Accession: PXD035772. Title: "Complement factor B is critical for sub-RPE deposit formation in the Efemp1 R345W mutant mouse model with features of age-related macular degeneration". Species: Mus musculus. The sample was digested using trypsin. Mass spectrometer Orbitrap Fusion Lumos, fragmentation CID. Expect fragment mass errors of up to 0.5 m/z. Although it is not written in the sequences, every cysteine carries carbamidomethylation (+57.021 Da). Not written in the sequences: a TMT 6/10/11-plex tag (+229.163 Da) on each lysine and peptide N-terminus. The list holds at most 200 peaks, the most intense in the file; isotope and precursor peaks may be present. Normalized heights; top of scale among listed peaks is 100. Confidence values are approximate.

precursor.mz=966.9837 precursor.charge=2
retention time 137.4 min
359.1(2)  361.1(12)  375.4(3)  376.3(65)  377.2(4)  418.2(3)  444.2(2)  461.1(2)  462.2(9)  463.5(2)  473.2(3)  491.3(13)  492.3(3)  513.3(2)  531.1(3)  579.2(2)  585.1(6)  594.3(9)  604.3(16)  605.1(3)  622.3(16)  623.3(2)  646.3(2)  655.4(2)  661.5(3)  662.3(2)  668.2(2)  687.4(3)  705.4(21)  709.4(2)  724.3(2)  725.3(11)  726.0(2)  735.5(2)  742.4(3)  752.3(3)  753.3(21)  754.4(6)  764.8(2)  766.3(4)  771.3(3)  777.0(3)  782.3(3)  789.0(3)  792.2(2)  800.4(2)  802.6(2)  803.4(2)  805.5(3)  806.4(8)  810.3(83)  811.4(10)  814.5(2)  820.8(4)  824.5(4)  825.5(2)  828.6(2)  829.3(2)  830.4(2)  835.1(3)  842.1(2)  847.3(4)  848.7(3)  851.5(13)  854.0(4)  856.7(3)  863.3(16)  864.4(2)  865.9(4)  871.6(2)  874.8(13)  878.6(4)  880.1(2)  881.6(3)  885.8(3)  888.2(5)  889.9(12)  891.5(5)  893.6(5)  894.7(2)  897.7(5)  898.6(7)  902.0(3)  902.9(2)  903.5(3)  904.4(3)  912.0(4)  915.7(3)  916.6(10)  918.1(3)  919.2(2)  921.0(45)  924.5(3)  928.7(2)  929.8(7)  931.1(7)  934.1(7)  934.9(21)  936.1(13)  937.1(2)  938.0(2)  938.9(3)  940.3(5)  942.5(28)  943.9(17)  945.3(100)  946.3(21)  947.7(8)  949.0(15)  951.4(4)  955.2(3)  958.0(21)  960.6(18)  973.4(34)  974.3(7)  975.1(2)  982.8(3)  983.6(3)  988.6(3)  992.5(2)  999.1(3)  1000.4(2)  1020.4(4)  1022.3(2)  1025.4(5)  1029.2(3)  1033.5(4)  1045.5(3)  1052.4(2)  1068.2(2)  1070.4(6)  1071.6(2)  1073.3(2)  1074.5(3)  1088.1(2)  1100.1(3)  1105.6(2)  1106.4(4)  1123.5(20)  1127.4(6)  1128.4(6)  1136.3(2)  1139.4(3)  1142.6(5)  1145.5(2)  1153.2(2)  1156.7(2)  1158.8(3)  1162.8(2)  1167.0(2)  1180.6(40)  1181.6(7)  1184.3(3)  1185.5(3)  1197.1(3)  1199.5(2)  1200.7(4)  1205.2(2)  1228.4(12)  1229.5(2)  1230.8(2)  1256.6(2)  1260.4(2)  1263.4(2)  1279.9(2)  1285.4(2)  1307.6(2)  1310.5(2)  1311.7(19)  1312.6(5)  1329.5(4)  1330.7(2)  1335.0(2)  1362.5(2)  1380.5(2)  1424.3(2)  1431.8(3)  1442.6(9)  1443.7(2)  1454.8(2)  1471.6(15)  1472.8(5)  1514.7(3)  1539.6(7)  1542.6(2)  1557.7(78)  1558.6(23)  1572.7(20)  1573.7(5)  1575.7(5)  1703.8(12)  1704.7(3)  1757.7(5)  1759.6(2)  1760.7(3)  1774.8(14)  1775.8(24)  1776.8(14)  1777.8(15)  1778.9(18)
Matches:
1. MTCMGYPGTTLDK (confident, 99%)
Mods: only the fixed ones
Explained intensity: 48%
Cleavages seen: 12 of 12
Protein's organism: Mus musculus
Observed mass: 1931.953 Da
Residues whose order the peaks leave open: none
Annotated peaks: 361.1 = b1, 376.3 = y1, 377.2 = y1 13C, 462.2 = b2, 491.3 = y2, 492.3 = y2 13C, 594.3 = a3, 604.3 = b3-H2O or y3, 622.3 = b3, 623.3 = b3 13C, 687.4 = y4-H2O, 705.4 = y4, 725.3 = a4, 753.3 = b4, 754.4 = b4 13C, 806.4 = y5, 810.3 = b5, 811.4 = b5 13C, 942.5 = y7-H2O, 958.0 = p-H2O 2+, 960.6 = y7, 973.4 = b6, 974.3 = b6 13C, 1070.4 = b7, 1071.6 = b7 13C, 1105.6 = y8-H2O, 1123.5 = y8, 1127.4 = b8, 1128.4 = b8 13C, 1180.6 = y9, 1181.6 = y9 13C, 1228.4 = b9, 1229.5 = b9 13C, 1311.7 = y10, 1312.6 = y10 13C, 1329.5 = b10, 1330.7 = b10 13C, 1442.6 = b11, 1443.7 = b11 13C, 1471.6 = y11, 1472.8 = y11 13C, 1539.6 = b12-H2O, 1557.7 = b12, 1558.6 = b12 13C, 1572.7 = y12, 1573.7 = y12 13C